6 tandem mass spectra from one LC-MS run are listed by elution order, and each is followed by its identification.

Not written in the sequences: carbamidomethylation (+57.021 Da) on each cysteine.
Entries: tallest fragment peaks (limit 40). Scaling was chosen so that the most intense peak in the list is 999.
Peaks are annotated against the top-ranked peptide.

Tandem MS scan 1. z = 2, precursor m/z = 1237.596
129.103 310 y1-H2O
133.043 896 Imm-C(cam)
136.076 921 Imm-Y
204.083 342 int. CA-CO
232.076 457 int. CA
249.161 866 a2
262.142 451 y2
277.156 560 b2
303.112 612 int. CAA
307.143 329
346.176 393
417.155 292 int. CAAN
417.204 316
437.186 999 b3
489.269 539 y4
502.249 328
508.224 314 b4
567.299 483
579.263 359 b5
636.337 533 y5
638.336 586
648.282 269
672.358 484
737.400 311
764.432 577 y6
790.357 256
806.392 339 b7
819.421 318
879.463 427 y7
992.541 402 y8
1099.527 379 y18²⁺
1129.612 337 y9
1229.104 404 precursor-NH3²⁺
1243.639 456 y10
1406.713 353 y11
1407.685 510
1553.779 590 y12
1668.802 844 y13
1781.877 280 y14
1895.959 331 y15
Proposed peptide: YLCAANIDFYNHLDKFNIDK, confident
Monoisotopic mass: 2473.1736 Da | Protein match: Glycogen [starch] synthase, liver (GYS2, P54840) | Residues: 212-231 | Neutral mass: 2473.177 Da

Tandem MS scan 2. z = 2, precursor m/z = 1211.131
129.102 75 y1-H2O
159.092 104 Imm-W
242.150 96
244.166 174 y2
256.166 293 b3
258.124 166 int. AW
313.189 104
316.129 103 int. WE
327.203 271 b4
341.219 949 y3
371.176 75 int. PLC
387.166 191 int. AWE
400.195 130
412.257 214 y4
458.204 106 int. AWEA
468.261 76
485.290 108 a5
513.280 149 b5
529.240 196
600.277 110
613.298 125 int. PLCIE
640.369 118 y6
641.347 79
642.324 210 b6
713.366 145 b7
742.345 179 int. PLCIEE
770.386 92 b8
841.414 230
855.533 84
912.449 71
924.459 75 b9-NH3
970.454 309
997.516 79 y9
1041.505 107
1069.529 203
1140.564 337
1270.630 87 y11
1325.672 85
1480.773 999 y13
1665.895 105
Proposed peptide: AAIAWEAGK[+43.0058]PLCIEEVEVAPPK, confident
Monoisotopic mass: 2420.2410 Da | Protein match: All-trans-retinol dehydrogenase [NAD(+)] ADH4 (ADH4, P08319) | Residues: 12-33 | Neutral mass: 2420.247 Da

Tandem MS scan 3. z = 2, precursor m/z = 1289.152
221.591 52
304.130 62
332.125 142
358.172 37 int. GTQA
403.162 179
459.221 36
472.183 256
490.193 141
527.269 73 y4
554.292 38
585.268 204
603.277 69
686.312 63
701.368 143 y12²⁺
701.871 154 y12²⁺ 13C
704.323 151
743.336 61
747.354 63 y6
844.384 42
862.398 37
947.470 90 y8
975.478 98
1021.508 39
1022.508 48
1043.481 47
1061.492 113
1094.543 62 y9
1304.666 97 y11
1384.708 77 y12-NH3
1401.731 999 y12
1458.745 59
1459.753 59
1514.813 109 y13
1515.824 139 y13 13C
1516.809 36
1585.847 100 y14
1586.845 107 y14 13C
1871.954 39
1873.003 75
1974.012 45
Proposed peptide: [+42.0106]-QYASLTGTQALPPLFSLGYHQSR, fairly confident
Monoisotopic mass: 2576.3023 Da | Protein match: Neutral alpha-glucosidase AB (GANAB, Q14697) | Residues: 378-400 | Neutral mass: 2576.289 Da

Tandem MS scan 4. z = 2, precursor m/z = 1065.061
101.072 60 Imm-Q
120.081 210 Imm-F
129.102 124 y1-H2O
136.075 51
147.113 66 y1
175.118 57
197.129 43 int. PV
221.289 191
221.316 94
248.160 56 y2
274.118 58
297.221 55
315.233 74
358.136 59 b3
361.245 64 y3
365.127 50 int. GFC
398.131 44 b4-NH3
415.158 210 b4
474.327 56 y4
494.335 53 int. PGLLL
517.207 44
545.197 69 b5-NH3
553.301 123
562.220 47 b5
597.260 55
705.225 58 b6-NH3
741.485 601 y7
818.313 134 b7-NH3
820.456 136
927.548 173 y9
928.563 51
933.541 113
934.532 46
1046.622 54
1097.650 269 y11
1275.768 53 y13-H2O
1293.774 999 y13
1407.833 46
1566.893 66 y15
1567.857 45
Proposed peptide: DNQGFCIPVGLGEPGLLLTK via the M+1 peak, fairly confident
Monoisotopic mass: 2127.1034 Da | Protein match: Long-chain fatty acid transport protein 5 (SLC27A5, Q9Y2P5) | Residues: 479-498 | Neutral mass: 2128.107 Da (M+1 peak)

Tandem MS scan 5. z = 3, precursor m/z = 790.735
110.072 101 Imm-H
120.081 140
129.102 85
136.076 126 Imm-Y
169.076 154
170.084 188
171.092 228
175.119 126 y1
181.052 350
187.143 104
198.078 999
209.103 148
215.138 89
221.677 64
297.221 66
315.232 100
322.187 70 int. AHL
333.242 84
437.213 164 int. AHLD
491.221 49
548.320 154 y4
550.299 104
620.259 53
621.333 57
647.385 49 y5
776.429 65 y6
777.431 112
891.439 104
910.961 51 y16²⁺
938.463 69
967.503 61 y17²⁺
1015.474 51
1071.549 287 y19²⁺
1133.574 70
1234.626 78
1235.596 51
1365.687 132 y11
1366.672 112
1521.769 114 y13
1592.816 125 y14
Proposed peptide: [+42.0106]-WAHLDIAGVMTNKDEVPYLR, confident
Monoisotopic mass: 2369.1838 Da | Protein match: Cytosol aminopeptidase (LAP3, P28838) | Residues: 477-496 | Neutral mass: 2369.183 Da

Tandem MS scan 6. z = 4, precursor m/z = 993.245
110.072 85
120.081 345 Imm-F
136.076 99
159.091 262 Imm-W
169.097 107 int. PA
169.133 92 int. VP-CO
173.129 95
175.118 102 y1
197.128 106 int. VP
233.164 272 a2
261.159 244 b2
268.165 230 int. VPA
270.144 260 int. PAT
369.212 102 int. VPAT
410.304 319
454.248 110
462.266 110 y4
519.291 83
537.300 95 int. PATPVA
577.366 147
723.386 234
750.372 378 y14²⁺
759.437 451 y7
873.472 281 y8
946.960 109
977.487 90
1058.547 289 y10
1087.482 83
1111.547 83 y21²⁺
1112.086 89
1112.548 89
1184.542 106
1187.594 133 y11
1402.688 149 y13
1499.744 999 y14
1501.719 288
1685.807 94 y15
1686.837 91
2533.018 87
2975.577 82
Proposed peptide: LFATEATSDWLNANNVPATPVAWPSQEGQNPSLSSIR via the M+1 peak, fairly confident
Monoisotopic mass: 3967.9341 Da | Protein match: Carbamoyl-phosphate synthase [ammonia], mitochondrial (CPS1, P31327) | Residues: 1388-1424 | Neutral mass: 3968.951 Da (M+1 peak)

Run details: Material from Homo sapiens was analysed. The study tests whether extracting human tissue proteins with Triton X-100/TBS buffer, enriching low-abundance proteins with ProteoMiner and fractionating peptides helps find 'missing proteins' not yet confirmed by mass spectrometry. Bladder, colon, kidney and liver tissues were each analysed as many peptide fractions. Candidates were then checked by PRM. Sample conditions: material: liver tissue; method: LC-MS/MS, Q Exactive HF. Enzymatic digestion was performed using trypsin. Fragmented by HCD.